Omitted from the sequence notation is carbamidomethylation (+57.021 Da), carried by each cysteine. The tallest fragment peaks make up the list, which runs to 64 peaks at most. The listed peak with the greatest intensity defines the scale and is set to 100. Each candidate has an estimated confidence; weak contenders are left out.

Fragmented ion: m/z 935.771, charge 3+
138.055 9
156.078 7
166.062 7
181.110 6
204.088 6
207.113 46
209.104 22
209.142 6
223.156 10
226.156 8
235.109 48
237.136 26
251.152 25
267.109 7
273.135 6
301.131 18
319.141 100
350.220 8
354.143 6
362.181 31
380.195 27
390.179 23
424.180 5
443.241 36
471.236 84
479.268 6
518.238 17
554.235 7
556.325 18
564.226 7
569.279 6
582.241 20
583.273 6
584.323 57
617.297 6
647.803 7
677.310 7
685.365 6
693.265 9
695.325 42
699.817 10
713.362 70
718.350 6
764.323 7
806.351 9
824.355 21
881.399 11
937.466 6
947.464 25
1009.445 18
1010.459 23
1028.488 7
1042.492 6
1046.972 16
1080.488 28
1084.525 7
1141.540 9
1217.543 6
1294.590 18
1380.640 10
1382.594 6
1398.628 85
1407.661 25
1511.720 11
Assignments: 319.141 y2 +HY | 390.179 y3 +A | 518.238 y4 +Q | 617.297 y5 +V | 718.350 y6 +T | 947.464 y8 +TQ | 1084.525 y9 +H | 1141.540 y10 +G | 1398.628 y12 +PC | 699.817 y12++ | 1511.720 y13 +L | 1046.972 y18++ | 235.109 b2 +SF | 471.236 b4 +VH | 584.323 b5 +L | 713.362 b6 +E | 1028.488 b9 +PMS | 583.273 b10++ +H | 1294.590 b11 +E | 647.803 b11++ | 1407.661 b12 +L | 301.131 y2-H2O | 207.113 a2 | 443.241 a4 | 556.325 a5 | 685.365 a6 | 181.110 internal-AH-CO | 209.104 internal-AH | 209.142 internal-VH-CO | 223.156 internal-HL-CO | 237.136 internal-VH | 251.152 internal-HL | 267.109 internal-HE | 350.220 internal-VHL | 354.143 internal-SHE | 362.181 internal-HLE-H2O | 380.195 internal-HLE | 695.325 internal-PMSHEL
Proposed peptide: SFVHLEPMSHELPCGHTQTVQAHY (confident, 99%)
Chemical formula: C123H181N35O37S2
Monoisotopic mass: 2804.2799 Da
Bond coverage: 16 of 23
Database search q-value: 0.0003
Protein's organism: Homo sapiens
Cleavage: one end was not made by the enzyme
Order not shown by the fragments: S1-F2, V3-H4, P7-S9, P13-C14, T17-Q18, H23-Y24

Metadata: Organism: Homo sapiens. The sample: material: serum; clinical group: HLA-conferred type 1 diabetes risk. The proteins were cleaved with trypsin. Instrument and fragmentation method: Q Exactive HF, HCD.